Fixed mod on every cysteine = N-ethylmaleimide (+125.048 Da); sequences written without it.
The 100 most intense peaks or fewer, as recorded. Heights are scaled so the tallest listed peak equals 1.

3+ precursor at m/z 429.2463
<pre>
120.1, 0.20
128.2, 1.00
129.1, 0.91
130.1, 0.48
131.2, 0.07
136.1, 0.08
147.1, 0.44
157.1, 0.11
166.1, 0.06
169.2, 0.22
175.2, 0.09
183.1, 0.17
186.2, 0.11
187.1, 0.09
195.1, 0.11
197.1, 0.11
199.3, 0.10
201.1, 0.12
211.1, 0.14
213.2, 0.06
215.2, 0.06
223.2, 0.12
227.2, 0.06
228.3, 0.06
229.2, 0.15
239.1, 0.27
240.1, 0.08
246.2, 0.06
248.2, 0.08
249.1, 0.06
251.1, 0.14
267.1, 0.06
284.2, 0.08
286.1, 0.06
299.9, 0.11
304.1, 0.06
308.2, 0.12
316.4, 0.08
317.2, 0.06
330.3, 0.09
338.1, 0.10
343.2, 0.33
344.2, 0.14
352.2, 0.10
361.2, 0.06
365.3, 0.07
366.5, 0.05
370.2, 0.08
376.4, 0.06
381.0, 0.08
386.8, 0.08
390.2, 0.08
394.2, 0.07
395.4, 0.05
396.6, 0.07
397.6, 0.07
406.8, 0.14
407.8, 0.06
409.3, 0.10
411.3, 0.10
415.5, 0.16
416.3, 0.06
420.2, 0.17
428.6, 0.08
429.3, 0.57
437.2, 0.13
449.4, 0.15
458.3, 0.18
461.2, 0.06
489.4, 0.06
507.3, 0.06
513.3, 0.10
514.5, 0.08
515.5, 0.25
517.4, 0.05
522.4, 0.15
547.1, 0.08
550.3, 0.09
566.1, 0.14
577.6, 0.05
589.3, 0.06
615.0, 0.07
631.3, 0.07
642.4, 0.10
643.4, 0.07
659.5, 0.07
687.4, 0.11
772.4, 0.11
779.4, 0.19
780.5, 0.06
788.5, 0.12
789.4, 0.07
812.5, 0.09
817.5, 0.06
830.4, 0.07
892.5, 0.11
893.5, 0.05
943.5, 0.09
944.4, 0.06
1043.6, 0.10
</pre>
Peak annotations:
m/z 147.1: y1 +K
m/z 246.2: y2 +V
m/z 343.2: y3 +P
m/z 513.3: y5 +GL
m/z 642.4: y6 +E
m/z 779.4: y7 +H
m/z 390.2: y7^2
m/z 892.5: y8 +L
m/z 515.5: y9^2 +H
m/z 566.1: y10^2 +T
m/z 394.2: b3 +(ac)-LTH
m/z 507.3: b4 +L
m/z 830.4: b7 +HEG
m/z 943.5: b8 +L
m/z 239.1: b2-H2O
m/z 489.4: b4-H2O
m/z 406.8: b7-H2O^2
m/z 128.2: a1
m/z 229.2: a2 or y2-NH3
m/z 780.5: y7 13C
m/z 893.5: y8 13C
m/z 944.4: b8 13C
ID: (ac)-LTHLHEGLPVK - 85%; else anything else - 15%
Elemental formula: C59H96N16O16
Precursor error: -1.5 ppm
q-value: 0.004
Stretches of unproven order: none

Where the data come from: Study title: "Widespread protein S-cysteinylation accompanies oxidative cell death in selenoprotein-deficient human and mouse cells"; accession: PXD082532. Species in the dataset: Homo sapiens and Mus musculus. Recorded for this sample: extract: in-gel tryptic digest. Proteins were subjected to digestion with trypsin. Data were collected with HCD fragmentation on Orbitrap Fusion Lumos. Fragment m/z values are accurate only to about 0.5.